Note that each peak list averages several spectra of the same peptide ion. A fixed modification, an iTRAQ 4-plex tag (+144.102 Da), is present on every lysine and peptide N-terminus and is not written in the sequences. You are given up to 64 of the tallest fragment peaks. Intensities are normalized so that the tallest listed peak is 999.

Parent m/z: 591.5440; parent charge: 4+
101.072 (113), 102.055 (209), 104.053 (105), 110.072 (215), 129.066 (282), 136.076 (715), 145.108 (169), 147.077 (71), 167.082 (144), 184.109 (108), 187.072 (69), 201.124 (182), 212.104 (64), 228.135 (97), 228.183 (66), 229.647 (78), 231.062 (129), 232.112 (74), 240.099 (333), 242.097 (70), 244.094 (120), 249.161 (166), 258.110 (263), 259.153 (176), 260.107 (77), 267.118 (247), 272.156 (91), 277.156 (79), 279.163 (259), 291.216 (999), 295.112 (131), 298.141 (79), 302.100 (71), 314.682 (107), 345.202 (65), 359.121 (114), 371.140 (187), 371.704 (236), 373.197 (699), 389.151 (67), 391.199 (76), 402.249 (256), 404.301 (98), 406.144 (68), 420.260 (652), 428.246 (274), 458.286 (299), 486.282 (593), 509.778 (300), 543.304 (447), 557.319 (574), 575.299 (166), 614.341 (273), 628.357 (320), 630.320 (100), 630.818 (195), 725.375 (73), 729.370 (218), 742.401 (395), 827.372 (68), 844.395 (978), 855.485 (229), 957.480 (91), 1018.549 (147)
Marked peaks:
ion	m/z
y1 +K	291.216
y2 +E	420.260
y3 +H	557.319
y3^2+	279.163
y4 +A	628.357
y4^2+	314.682
y5 +N	742.401
y5^2+	371.704
y6 +L	855.485
y6^2+	428.246
y7 +Y	1018.549
y7^2+	509.778
y8^2+ +M	575.299
b1 +N	259.153
b2 +N	373.197
b3 +I	486.282
b4 +G	543.304
b5 +A	614.341
b6 +D	729.370
b7 +D	844.395
b8 +I	957.480
y2-H2O	402.249
y5-NH3	725.375
y9-H2O^2+	630.320
y9-NH3^2+	630.818
b7-NH3	827.372
a2	345.202
a3	458.286
int(GA)	129.066
int(AD)	187.072
int(NI)	228.135
int(DD)	231.062
int(QM-CO)	232.112
int(EQ-H2O)	240.099
int(GAD)	244.094
int(YL-CO)	249.161
int(EQ)	258.110
int(QM)	260.107
int(MY-CO)	267.118
int(YL)	277.156
int(MY)	295.112
int(ADD)	302.100
int(GADD)	359.121
int(EQM-H2O)	371.140
int(EQM)	389.151
int(YLN)	391.199
imm. Q	101.072
imm. E	102.055
imm. M	104.053
imm. H	110.072
imm. Y	136.076
cleaved tag	145.108
Best match: NNIGADDIEQMYLNAHEK
Confidence: firm, 99%
Could also be: -
Mods: only the fixed ones; Formula: C95[13C]6H159N27[15N]2O34S; Monoisotopic mass: 2362.1467 Da; Matched intensity: 92%; Cleavages seen: 16 of 17; Order taken from the database: E9-Q10

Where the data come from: Sample source (organism): Plasmodium falciparum. The technique used to fragment the peptides was HCD.